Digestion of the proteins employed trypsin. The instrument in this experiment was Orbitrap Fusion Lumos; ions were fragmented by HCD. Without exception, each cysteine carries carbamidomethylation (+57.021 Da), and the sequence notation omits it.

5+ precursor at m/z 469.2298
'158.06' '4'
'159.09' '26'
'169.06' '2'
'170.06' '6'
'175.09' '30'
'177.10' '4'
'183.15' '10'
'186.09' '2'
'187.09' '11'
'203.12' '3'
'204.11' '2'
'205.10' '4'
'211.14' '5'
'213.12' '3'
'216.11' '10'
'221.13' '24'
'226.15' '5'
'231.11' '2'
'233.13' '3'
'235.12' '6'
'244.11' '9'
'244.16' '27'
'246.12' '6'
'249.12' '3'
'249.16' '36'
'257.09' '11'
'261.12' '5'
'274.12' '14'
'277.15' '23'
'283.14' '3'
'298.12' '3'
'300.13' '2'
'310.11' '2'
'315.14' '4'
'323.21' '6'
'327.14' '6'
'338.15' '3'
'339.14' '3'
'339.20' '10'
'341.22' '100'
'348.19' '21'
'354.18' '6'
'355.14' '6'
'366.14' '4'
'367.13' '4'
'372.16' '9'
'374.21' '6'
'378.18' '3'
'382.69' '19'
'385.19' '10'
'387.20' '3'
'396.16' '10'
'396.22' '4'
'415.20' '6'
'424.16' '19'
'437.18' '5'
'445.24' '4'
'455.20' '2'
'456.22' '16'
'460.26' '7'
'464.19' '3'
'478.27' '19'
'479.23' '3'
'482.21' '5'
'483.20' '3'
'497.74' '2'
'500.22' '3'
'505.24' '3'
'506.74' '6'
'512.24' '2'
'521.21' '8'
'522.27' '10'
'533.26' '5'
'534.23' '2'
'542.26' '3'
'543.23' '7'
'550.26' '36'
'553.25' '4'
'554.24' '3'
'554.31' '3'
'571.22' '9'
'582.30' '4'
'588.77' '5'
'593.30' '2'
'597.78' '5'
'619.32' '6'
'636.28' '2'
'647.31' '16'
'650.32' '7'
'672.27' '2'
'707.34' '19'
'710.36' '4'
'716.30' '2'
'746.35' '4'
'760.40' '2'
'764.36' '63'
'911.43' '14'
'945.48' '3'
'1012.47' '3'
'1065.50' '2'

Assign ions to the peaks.
159.09 [Imm-W]; 177.10 [internal FG-CO]; 183.15 [internal PL-CO]; 186.09 [internal QG]; 205.10 [internal FG]; 211.14 [internal PL]; 216.11 [internal GW-CO]; 221.13 [internal TF-CO]; 226.15 [y2-H2O]; 231.11 [internal TF-H2O]; 235.12 [internal HP]; 244.11 [internal GW]; 244.16 [y2]; 246.12 [internal AW(ox)-CO]; 249.12 [internal TF]; 249.16 [a2]; 274.12 [internal AW(ox)]; 277.15 [b2]; 300.13 [internal W(ox)P]; 310.11 [internal GDH]; 315.14 [internal WQ]; 323.21 [y3-H2O]; 339.20 [internal PLQ]; 341.22 [y3]; 348.19 [b3]; 354.18 [y7++]; 367.13 [internal GGDH]; 372.16 [internal QGW]; 382.69 [y8++]; 387.20 [internal IAW(ox)]; 396.22 [internal PLQG]; 456.22 [y9++]; 460.26 [y4-H2O]; 478.27 [y4]; 497.74 [y10-H2O++]; 500.22 [internal QGWQ]; 506.74 [y10++]; 522.27 [a4]; 533.26 [y11-H2O++]; 542.26 [y11++]; 550.26 [b4]; 582.30 [internal PLQGW]; 593.30 [y5]; 597.78 [y12-NH3++]; 619.32 [a5]; 647.31 [b5]; 650.32 [y6]; 707.34 [y7]; 710.36 [internal PLQGWQ]; 746.35 [y8-H2O]; 760.40 [b6]; 764.36 [y8]; 911.43 [y9]; 945.48 [b8]; 1012.47 [y10]; 1065.50 [y11-H2O]

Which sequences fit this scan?
YIAW(ox)PLQGWQATFGGGDHPPK
Probability: 0.90

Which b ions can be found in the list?
b2, b3, b4, b5, b6 and b8.

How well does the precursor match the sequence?
By calculation the m/z is 469.2329, which means an error of -6.6 ppm.

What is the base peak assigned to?
Ion: y3. m/z: 341.22. Corresponds to the last 3 residues (PPK), charge 1+.